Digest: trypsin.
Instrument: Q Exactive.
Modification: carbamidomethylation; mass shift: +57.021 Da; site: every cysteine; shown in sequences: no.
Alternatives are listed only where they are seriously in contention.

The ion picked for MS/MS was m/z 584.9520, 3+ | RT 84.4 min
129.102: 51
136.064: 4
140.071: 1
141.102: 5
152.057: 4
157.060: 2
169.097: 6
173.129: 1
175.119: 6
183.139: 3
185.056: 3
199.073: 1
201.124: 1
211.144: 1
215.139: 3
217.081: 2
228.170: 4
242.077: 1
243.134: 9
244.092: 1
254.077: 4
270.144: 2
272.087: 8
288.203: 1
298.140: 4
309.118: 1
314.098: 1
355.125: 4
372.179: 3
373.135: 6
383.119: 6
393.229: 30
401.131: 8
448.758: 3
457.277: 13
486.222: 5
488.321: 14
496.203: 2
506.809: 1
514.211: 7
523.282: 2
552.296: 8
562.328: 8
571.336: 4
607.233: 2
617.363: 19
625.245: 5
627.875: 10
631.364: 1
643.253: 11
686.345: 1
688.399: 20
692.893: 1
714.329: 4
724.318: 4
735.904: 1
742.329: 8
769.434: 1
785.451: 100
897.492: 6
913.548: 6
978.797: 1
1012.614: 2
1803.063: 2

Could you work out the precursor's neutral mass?
Applying (m/z − 1.00728) × 3 yields 1751.834 Da.

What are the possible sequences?
S(ph)DSELEVKPAESLLR
Probability correct: 0.90
Alternatives: SDS(ph)ELEVKPAESLLR (confidence 0.10)

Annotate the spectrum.
y_1 +R: 175.119
y_2 +L: 288.203
y_4 +SL: 488.321
y_5 +E: 617.363
y_6 +A: 688.399
y_7 +P: 785.451
y_7²⁺: 393.229
y_8 +K: 913.548
y_8²⁺: 457.277
y_9 +V: 1012.614
y_9²⁺: 506.809
y_10²⁺ +E: 571.336
y_11²⁺ +L: 627.875
y_13²⁺ +SE: 735.904
y_8-NH3²⁺: 448.758
y_10-H2O²⁺: 562.328
b_2-H3PO4: 185.056
b_3-H3PO4: 272.087
b_4-H3PO4: 401.131
b_5-H3PO4: 514.211
b_6-H3PO4: 643.253
b_7-H3PO4: 742.329
b_13-H2O²⁺: 724.318
parent-H3PO4³⁺: 552.296
internal PA-CO: 141.102
internal PA: 169.097
internal SL-CO: 173.129
internal SE-H2O: 199.073
internal SL: 201.124
internal EL-CO: 215.139
internal SE: 217.081
internal VK: 228.170
internal EL: 243.134
internal PAE: 298.140
internal ELE: 372.179

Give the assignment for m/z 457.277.
The ion at m/z 457.277 is y_8²⁺, corresponding to the last 8 residues (KPAESLLR), charge 2+.

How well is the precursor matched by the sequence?
Theoretical m/z 584.9520; mass error -0.1 ppm.

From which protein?
Phosphatidate phosphatase LPIN2 (LPIN2, Q92539), residues 243 to 257.